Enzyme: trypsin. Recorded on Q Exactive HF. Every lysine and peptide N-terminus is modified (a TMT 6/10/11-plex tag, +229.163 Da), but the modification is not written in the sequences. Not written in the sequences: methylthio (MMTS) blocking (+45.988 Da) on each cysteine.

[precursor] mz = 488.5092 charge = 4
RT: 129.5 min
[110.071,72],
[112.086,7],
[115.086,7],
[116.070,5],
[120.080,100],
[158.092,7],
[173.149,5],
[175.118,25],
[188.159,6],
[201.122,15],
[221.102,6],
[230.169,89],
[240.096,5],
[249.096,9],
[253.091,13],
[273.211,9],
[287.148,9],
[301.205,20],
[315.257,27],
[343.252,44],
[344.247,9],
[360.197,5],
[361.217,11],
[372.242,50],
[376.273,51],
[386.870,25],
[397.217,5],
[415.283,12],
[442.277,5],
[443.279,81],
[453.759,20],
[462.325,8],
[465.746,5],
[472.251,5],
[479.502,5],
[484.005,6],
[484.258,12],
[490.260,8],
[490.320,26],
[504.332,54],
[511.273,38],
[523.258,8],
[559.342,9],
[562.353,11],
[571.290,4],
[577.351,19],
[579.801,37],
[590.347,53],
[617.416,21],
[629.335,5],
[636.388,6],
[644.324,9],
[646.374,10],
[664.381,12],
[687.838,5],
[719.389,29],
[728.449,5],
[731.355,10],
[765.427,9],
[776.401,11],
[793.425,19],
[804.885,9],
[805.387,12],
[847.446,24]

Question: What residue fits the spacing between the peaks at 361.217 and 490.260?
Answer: The spacing of 129.043 matches glutamate (E), whose residue mass is 129.043.

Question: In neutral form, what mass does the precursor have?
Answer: 1950.008 Da, i.e. (m/z − 1.00728) × 4.

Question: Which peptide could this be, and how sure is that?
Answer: IFSSEHDIFRESVR
Confidence: 99%

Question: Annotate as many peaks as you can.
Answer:
- immonium H, 110.071
- immonium R-NH3, 112.086
- immonium F, 120.080
- y1-NH3, 158.092
- y1, 175.118
- cleaved tag, 230.169
- int. HD, 253.091
- a1, 315.257
- b1, 343.252
- y3, 361.217
- y9+++, 386.870
- y6++, 397.217
- y7++, 453.759
- a2, 462.325
- b6++, 465.746
- y4-H2O, 472.251
- parent-H2O++++, 484.005
- parent-H2O++++ M+1, 484.258
- y4, 490.260
- b2, 490.320
- y8++, 511.273
- b7++, 523.258
- b3-H2O, 559.342
- y9-NH3++, 571.290
- b3, 577.351
- b8++, 579.801
- y5-NH3, 629.335
- a4, 636.388
- y10++, 644.324
- b4-H2O, 646.374
- b4, 664.381
- y11++, 687.838
- y12++, 731.355
- a5, 765.427
- y6-NH3, 776.401
- b5, 793.425
- y13++, 804.885
- y13++ M+1, 805.387
Probable second peptide in the scan: AAAFEQLQK (3+), giving b2 372.242, y1 376.273, b3 443.279, y2 504.332, b4 590.347, y3 617.416, b5 719.389, b6 847.446